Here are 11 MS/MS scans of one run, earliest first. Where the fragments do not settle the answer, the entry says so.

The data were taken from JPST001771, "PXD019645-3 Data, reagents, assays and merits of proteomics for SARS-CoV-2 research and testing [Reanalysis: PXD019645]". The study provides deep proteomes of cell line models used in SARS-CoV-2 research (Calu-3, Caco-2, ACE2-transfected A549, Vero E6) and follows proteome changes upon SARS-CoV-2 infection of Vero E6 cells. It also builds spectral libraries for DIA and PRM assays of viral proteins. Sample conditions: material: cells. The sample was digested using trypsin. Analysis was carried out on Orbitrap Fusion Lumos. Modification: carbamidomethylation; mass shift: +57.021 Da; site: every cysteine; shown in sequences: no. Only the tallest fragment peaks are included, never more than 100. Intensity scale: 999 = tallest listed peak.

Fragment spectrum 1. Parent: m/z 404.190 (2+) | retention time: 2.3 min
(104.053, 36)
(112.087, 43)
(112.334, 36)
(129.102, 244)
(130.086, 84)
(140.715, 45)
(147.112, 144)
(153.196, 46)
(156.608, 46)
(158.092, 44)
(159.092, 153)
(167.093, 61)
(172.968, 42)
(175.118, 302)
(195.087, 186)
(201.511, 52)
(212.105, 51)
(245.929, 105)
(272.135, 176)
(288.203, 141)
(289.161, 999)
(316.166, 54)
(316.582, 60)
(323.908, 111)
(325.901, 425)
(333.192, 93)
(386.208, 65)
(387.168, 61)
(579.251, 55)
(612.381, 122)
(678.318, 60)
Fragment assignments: -
Putative peptide: unassigned

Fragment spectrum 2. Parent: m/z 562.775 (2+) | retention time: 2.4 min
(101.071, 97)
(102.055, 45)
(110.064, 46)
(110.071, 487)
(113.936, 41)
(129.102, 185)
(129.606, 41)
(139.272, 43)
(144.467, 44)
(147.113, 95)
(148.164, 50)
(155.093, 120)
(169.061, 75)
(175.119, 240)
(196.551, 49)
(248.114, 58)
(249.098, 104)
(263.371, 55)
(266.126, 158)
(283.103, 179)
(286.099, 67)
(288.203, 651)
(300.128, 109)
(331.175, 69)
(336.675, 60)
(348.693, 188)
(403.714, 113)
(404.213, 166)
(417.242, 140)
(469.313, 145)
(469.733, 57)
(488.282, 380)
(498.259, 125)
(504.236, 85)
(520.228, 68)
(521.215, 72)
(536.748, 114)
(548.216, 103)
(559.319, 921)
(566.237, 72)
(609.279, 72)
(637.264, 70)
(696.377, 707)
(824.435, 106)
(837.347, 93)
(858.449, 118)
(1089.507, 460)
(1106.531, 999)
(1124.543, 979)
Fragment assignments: [(175.12, "y1"), (288.20, "y2"), (417.24, "y3"), (488.28, "y4"), (559.32, "y5"), (696.38, "y6"), (348.69, "y6++"), (824.44, "y7"), (498.26, "y9++"), (566.24, "b5"), (637.26, "b6"), (837.35, "b8"), (403.71, "y7-H2O++"), (404.21, "y7-NH3++"), (169.06, "b2-H2O"), (283.10, "b3-H2O"), (548.22, "b5-H2O"), (102.06, "a1"), (1124.54, "p"), (266.13, "int(QH)"), (300.13, "int(GNQ)"), (101.07, "immonium Q"), (110.07, "immonium H")]
Putative peptide: EGNQHAAELR (very high)

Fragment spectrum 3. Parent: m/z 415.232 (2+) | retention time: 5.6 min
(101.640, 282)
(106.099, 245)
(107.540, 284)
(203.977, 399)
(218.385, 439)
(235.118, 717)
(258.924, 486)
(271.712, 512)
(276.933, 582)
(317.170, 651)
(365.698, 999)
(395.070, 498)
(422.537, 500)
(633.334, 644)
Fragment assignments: -
Putative peptide: no reliable match

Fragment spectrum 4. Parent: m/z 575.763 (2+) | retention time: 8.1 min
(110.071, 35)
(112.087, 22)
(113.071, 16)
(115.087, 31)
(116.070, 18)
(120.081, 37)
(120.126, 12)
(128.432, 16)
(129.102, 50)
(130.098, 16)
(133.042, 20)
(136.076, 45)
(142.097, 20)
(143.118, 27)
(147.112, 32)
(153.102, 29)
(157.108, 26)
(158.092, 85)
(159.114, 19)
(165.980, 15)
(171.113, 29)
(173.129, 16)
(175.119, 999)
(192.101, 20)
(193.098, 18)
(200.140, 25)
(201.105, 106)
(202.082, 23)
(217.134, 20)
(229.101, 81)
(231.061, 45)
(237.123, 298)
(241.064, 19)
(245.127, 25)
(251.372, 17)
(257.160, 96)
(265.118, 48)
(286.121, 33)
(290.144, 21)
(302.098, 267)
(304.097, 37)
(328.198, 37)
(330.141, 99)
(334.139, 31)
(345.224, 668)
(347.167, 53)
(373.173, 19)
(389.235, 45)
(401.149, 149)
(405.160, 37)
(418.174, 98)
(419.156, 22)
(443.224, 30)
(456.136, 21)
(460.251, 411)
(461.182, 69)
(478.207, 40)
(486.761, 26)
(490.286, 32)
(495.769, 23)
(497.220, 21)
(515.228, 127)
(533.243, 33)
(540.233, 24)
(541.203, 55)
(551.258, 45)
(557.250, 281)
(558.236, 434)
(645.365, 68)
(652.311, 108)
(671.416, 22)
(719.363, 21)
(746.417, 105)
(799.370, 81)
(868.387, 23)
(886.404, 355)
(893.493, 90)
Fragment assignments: [(175.12, "y1"), (551.26, "y5"), (652.31, "y6"), (799.37, "y7"), (886.40, "y8"), (265.12, "b2"), (157.11, "y1-H2O"), (158.09, "y1-NH3"), (245.13, "y2-NH3"), (533.24, "y5-H2O"), (868.39, "y8-H2O"), (334.14, "b3-H2O"), (237.12, "a2"), (112.09, "immonium R-NH3"), (120.08, "immonium F"), (136.08, "immonium Y")]
Putative peptide: TYSFTSAMSR (moderate)

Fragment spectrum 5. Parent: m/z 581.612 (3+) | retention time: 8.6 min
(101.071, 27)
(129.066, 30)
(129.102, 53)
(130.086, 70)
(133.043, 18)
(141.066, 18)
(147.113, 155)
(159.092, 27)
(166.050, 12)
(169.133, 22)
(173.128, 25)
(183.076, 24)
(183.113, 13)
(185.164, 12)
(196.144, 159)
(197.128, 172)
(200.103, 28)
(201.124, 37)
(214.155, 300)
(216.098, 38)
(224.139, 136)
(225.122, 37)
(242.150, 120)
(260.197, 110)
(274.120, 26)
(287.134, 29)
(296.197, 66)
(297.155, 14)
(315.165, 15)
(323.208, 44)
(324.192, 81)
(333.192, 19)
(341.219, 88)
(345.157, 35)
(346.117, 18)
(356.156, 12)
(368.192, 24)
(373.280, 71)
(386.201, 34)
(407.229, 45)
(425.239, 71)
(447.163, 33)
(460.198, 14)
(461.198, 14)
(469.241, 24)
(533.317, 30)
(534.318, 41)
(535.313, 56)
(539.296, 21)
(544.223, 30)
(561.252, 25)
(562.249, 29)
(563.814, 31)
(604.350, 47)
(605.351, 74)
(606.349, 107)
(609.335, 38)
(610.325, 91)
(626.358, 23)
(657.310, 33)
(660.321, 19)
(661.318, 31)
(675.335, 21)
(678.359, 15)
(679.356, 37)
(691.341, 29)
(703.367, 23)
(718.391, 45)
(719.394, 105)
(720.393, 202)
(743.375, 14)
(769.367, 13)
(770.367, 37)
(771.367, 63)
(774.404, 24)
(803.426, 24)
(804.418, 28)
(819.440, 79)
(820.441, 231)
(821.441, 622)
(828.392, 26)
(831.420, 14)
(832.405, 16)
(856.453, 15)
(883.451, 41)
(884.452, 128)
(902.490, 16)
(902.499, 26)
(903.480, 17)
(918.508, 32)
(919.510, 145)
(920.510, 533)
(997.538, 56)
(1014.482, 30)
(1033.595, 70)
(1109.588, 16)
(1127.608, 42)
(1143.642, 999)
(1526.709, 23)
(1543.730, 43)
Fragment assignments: [(147.11, "y1"), (333.19, "y2"), (691.34, "y6"), (828.39, "y7"), (1014.48, "y8"), (1543.73, "y13"), (200.10, "b2"), (129.10, "y1-H2O"), (130.09, "y1-NH3"), (1526.71, "y13-NH3"), (183.08, "b2-NH3"), (101.07, "immonium Q"), (159.09, "immonium W")]
Putative peptide: AQNTNSLWHSGDVWK (high)

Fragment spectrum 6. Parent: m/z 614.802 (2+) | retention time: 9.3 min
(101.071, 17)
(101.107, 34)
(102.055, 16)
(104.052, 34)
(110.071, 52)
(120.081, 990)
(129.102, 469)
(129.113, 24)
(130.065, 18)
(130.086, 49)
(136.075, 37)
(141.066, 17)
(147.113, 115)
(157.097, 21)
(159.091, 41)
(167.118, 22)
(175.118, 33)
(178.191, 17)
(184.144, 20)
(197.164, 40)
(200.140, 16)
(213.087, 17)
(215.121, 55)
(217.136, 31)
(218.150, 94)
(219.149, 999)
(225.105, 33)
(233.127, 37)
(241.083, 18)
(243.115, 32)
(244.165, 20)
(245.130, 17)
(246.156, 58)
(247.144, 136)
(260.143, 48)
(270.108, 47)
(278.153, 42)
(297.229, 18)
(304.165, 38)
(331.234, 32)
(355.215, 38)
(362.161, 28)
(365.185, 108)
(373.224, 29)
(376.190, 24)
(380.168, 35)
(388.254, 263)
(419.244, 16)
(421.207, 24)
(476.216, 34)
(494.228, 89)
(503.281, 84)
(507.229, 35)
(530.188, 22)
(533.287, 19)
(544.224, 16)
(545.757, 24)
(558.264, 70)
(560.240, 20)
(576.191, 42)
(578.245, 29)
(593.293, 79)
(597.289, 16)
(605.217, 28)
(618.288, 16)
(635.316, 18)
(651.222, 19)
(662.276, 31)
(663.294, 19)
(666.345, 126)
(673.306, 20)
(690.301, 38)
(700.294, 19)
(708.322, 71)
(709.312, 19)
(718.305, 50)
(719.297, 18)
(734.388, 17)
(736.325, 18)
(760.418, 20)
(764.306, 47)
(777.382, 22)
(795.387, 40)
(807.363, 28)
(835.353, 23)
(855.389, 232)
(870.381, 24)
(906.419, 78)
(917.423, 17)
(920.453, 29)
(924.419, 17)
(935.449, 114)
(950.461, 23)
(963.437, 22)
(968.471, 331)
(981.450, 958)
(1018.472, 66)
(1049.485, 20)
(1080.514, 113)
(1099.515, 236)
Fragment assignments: -
Putative peptide: unknown

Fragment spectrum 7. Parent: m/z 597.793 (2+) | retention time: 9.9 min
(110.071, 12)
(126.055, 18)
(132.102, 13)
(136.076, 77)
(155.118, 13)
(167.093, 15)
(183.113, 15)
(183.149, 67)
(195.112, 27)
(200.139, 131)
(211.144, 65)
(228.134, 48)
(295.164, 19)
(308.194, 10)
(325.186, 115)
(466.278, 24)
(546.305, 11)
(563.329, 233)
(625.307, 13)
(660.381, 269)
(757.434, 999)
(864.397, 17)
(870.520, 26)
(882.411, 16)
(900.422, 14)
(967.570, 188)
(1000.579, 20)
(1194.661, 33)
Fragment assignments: [(132.10, "y1"), (295.16, "y2"), (625.31, "b6"), (900.42, "b9"), (882.41, "b9-H2O"), (110.07, "immonium H"), (136.08, "immonium Y")]
Putative peptide: GPHSFVTSSYL (high)

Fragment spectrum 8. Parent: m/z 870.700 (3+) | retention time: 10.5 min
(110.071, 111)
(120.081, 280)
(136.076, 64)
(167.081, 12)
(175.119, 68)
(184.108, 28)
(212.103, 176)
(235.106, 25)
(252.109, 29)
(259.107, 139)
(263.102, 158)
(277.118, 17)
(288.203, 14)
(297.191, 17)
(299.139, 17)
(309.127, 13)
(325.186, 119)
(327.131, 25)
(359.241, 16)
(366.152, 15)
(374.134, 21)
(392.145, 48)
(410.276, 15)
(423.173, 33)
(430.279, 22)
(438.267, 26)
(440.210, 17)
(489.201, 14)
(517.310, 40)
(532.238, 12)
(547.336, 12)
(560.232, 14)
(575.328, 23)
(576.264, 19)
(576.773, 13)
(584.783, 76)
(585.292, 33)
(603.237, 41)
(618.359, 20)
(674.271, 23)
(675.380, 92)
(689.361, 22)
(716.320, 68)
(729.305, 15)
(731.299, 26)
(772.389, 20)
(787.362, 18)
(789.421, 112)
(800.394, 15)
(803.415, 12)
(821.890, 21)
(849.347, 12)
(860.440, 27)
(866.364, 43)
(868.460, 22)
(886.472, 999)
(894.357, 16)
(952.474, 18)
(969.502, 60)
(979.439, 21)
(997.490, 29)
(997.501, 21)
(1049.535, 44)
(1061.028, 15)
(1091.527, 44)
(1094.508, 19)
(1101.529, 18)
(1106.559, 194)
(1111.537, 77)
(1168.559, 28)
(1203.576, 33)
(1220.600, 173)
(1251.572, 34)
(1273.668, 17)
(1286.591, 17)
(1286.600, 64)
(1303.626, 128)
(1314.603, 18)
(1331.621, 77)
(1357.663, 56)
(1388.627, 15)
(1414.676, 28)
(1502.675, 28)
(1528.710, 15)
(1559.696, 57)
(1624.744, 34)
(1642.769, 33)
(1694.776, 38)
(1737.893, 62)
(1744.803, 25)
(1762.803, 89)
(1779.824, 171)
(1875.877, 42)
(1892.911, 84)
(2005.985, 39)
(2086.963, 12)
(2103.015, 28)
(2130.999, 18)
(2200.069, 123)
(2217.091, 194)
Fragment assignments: -
Putative peptide: not identified

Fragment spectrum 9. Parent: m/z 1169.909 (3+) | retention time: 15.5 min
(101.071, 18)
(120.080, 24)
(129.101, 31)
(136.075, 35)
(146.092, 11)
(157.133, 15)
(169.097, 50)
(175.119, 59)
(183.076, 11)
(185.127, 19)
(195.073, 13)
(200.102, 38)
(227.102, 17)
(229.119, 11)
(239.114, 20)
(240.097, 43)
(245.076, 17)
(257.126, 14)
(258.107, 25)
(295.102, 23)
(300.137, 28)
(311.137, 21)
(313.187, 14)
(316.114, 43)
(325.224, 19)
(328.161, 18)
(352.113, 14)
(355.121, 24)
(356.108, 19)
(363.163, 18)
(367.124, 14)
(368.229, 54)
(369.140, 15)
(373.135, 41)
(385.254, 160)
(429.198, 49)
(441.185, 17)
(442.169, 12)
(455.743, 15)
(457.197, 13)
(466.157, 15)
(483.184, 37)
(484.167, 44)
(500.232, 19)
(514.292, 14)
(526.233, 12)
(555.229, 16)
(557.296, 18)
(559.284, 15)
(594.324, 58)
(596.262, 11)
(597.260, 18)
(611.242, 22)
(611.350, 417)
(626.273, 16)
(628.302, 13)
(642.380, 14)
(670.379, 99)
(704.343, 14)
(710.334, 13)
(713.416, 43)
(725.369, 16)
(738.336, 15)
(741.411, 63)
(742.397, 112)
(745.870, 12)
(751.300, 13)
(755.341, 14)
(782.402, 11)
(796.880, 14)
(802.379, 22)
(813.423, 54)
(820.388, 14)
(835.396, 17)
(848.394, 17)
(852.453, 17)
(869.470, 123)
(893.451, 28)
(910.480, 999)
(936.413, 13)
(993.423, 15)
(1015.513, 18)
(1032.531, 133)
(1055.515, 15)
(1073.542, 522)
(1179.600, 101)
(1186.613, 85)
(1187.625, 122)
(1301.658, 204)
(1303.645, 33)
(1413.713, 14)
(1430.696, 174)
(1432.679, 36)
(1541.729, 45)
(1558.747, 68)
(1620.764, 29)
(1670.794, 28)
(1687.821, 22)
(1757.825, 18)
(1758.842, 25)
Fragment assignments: [(175.12, "y1"), (385.25, "y3"), (514.29, "y4"), (611.35, "y5"), (742.40, "y6"), (813.42, "y7"), (910.48, "y8"), (455.74, "y8++"), (1073.54, "y9"), (1186.61, "y10"), (1301.66, "y11"), (1430.70, "y12"), (1558.75, "y13"), (557.30, "b5"), (670.38, "b6"), (741.41, "b7"), (869.47, "b8"), (1032.53, "b9"), (1179.60, "b10"), (704.34, "b13++"), (368.23, "y3-NH3"), (594.32, "y5-NH3"), (725.37, "y6-NH3"), (893.45, "y8-NH3"), (1541.73, "y13-NH3"), (835.40, "y14-NH3++"), (852.45, "b8-NH3"), (1015.51, "b9-NH3"), (745.87, "b14-H2O++"), (1620.76, "b15-NH3"), (642.38, "a6"), (713.42, "a7"), (157.13, "int(AL-CO)"), (169.10, "int(PA)"), (185.13, "int(AL)"), (200.10, "int(AQ)"), (227.10, "int(PE)"), (229.12, "int(LD)"), (240.10, "int(QE-H2O)"), (245.08, "int(DE)"), (257.13, "int(QQ)"), (258.11, "int(QE)"), (300.14, "int(PAM)"), (311.14, "int(YF)"), (313.19, "int(LAQ)"), (316.11, "int(DEA)"), (328.16, "int(AQQ)"), (355.12, "int(QED-H2O)"), (363.16, "int(AQY)"), (373.14, "int(QED)"), (429.20, "int(LDEA)"), (526.23, "int(PAMPE)"), (101.07, "immonium Q"), (120.08, "immonium F"), (136.08, "immonium Y"), (1187.63, "y10 iso1")]
Putative peptide: KLDEALAQYFGNGTELAQQEDIYPAMPEPIR (very high)

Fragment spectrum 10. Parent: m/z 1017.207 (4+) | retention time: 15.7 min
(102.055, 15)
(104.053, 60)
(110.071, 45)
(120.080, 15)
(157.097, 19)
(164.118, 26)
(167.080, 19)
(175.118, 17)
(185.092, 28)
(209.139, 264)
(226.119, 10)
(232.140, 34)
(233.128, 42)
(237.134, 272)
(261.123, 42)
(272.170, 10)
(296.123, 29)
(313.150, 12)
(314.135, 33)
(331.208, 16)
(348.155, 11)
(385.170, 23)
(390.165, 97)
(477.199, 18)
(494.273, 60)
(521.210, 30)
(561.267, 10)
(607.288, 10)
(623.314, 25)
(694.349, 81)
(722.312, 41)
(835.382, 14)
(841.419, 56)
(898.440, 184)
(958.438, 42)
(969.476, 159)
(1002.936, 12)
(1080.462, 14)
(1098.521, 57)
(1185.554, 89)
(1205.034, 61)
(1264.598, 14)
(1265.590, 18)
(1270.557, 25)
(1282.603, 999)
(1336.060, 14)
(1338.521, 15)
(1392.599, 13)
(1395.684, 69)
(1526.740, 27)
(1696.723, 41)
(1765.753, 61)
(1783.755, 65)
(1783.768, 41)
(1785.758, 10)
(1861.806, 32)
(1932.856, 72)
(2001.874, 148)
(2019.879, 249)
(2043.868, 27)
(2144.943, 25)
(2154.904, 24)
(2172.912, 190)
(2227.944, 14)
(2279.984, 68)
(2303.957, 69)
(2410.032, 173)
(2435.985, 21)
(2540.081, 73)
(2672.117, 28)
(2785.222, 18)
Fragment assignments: [(175.12, "y1"), (232.14, "y2"), (331.21, "y3"), (494.27, "y4"), (623.31, "y5"), (694.35, "y6"), (841.42, "y7"), (898.44, "y8"), (969.48, "y9"), (1098.52, "y10"), (1185.55, "y11"), (1282.60, "y12"), (1395.68, "y13"), (1526.74, "y14"), (237.13, "b2"), (958.44, "b9"), (1861.81, "b16"), (1932.86, "b17"), (2019.88, "b18"), (2279.98, "b20"), (1205.03, "b21++"), (2540.08, "b22"), (1270.56, "b22++"), (1336.06, "b23++"), (1392.60, "b24++"), (1264.60, "y12-H2O"), (1265.59, "y12-NH3"), (2001.87, "b18-H2O"), (209.14, "a2"), (157.10, "int(VG)"), (167.08, "int(SP-H2O)"), (185.09, "int(SP)"), (226.12, "int(PGA)"), (233.13, "int(PY-CO)"), (261.12, "int(PY)"), (296.12, "int(PSE-H2O)"), (313.15, "int(PGAS)"), (314.14, "int(PSE)"), (348.16, "int(SPY)"), (385.17, "int(PSEA)"), (390.17, "int(PYE)"), (477.20, "int(SPYE)"), (607.29, "int(PGASFF)"), (102.06, "immonium E"), (104.05, "immonium M"), (110.07, "immonium H"), (120.08, "immonium F")]
Putative peptide: HVPGASFFDIEECRDTASPYEMMLPSEAGFAEYVGR (very high)

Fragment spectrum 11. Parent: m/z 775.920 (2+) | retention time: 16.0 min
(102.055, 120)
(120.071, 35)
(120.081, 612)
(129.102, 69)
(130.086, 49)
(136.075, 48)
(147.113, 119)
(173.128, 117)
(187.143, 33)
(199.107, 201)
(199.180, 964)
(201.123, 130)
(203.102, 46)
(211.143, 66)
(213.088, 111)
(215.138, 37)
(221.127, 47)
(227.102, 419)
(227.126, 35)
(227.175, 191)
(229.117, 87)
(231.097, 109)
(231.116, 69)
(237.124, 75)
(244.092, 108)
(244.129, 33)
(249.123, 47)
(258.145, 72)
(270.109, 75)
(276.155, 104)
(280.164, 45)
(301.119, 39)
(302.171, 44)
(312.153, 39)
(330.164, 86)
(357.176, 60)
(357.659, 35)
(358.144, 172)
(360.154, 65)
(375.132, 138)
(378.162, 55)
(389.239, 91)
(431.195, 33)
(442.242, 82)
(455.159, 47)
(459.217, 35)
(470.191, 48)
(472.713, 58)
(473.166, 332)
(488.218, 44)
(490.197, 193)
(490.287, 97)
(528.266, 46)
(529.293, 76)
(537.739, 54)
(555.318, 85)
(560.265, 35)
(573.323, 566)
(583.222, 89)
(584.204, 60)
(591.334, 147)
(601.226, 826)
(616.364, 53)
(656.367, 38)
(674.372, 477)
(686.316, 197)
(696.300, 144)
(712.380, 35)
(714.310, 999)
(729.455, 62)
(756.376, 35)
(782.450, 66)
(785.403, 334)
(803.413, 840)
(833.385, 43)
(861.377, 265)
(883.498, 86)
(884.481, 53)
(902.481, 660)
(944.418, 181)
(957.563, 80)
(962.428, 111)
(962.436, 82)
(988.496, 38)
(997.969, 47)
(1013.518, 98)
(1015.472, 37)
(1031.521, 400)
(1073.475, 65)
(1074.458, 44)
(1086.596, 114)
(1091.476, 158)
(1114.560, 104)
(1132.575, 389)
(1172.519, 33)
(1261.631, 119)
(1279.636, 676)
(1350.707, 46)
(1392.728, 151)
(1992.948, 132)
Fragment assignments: [(147.11, "y1"), (616.36, "y5"), (729.46, "y6"), (957.56, "y8"), (1086.60, "y9"), (1350.71, "y11"), (201.12, "b2"), (302.17, "b3"), (129.10, "y1-H2O"), (130.09, "y1-NH3"), (173.13, "a2"), (102.06, "immonium E"), (136.08, "immonium Y")]
Putative peptide: SLTYEEVLQELVK (low)